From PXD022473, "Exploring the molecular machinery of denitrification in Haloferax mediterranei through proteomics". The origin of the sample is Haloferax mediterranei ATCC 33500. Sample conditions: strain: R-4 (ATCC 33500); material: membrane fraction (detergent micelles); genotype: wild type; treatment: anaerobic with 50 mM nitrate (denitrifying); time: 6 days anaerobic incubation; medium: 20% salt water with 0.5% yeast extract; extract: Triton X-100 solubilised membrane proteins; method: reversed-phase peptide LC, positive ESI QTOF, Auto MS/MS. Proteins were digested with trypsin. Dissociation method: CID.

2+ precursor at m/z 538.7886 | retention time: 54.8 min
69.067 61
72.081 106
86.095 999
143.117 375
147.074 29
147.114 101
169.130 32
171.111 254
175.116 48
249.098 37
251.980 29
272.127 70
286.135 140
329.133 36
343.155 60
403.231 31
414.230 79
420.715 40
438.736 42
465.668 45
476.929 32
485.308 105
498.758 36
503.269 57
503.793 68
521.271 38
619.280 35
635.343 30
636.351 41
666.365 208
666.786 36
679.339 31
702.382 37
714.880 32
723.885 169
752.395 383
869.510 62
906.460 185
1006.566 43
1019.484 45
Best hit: AVDGVNFNIK 99%
Modified residues: none
Precursor error: -3.3 ppm
Bond coverage: 6 of 9
Stretches of unproven order: N6-I9
Peak identities:
y_1: 147.11
y_5: 635.34
y_8: 906.46
y_9 2+: 503.27
b_2: 171.11
b_3: 286.14
b_4: 343.16
a_2: 143.12
imm(V): 72.08
imm(L/I): 86.10